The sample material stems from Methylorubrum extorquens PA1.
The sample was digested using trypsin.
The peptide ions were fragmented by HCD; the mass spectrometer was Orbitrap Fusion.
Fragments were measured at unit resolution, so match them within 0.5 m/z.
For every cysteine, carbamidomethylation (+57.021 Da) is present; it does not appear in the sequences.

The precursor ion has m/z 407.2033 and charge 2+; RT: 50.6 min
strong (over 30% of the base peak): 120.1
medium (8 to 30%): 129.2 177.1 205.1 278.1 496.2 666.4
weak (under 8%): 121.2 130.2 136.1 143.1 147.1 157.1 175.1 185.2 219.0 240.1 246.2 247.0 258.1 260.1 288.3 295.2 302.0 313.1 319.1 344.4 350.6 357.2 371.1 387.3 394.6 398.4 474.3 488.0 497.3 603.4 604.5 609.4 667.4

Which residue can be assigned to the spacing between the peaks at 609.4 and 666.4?
The gap equals 57.0 and corresponds to glycine (G), which has a residue mass of 57.0.

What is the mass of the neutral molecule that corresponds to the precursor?
In daltons, 812.392, from (m/z − 1.00728) × 2.

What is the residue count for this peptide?
7 residues in total.

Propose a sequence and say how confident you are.
FGISMMK
Estimated confidence: high, 99%

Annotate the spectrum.
129.2	y1-H2O
147.1	y1
177.1	a2
205.1	b2
260.1	y2-H2O
278.1	y2
387.3	b4-H2O
496.2	y4
497.3	y4 M+1
609.4	y5
666.4	y6